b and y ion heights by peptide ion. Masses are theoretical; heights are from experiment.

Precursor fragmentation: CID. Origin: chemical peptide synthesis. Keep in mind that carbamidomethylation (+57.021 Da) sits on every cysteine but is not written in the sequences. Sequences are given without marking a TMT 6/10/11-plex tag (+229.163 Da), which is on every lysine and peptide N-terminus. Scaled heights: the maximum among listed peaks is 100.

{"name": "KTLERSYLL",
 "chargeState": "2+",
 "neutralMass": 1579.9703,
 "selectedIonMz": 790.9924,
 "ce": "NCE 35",
 "m_z": [465.805,543.855,587.428,651.382,668.903,688.476,725.445,780.425,801.560,893.509,930.602,994.557,1336.799],
 "height": [6,17,29,50,47,6,100,2,3,7,32,18,2],
 "annotation": ["b4++","b5++","b1","y5","b7++","b2","b8++","y6","b3","y7","b4","y8","b7"]}

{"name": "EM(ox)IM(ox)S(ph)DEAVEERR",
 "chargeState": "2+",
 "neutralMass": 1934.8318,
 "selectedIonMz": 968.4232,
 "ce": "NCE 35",
 "m_z": [331.220,359.213,460.263,589.305,619.332,659.261,688.374,715.803,759.411,766.368,789.320,881.367,888.453,933.366,1003.480,1048.393,1177.436,1347.541,1476.584,1577.634,1605.626,1761.727],
 "height": [3,3,4,2,1,1,3,2,6,3,2,3,100,5,5,9,2,2,4,1,3,1],
 "annotation": ["y2","b1","y3","y4","b3","y10++","y5","y11++","y6","b4","y12++","b12++","y7","b5","y8","b6","b7","b9","b10","y12","b11","b12"]}

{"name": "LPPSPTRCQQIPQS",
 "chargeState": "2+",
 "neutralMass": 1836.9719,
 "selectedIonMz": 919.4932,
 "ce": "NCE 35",
 "m_z": [331.161,343.254,440.307,444.245,569.816,572.304,624.392,633.845,697.874,699.843,748.370,754.416,802.943,822.492,860.393,866.972,1138.624,1214.595,1266.683,1301.627,1394.741,1398.679,1495.732,1507.825],
 "height": [19,23,2,2,2,1,2,4,34,2,100,64,4,2,2,26,3,8,3,4,4,6,65,37],
 "annotation": ["y3","b1","b2","y4","b8++","y5","b4","b9++","b10++","y12++","y13++","b11++","b12++","b6","y7","b13++","b8","y10","b9","y11","b10","y12","y13","b11"]}

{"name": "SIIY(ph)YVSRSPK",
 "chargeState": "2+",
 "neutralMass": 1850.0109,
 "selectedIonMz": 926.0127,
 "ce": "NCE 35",
 "m_z": [317.202,376.276,402.250,430.286,473.328,533.316,543.370,560.361,646.336,654.831,689.852,711.373,716.462,738.378,767.915,786.400,803.494,902.562,949.463,1048.532,1065.625,1135.564,1291.665,1308.655,1378.697,1421.739,1475.750,1534.823],
 "height": [16,63,11,33,100,2,29,64,7,3,3,7,30,8,15,26,50,38,20,39,24,8,64,24,33,27,16,13],
 "annotation": ["b1","y1","y5++","b2","y2","y7++","b3","y3","b8++","y8++","b9++","y9++","y4","b10++","y10++","b4","y5","y6","b5","b6","y7","b7","b8","y8","b9","y9","b10","y10"]}

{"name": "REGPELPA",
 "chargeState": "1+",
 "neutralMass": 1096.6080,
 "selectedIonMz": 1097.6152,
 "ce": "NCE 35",
 "m_z": [386.271,515.314,572.335,669.388,798.431,911.515,1008.568],
 "height": [9,8,4,7,100,25,12],
 "annotation": ["b1","b2","b3","b4","b5","b6","b7"]}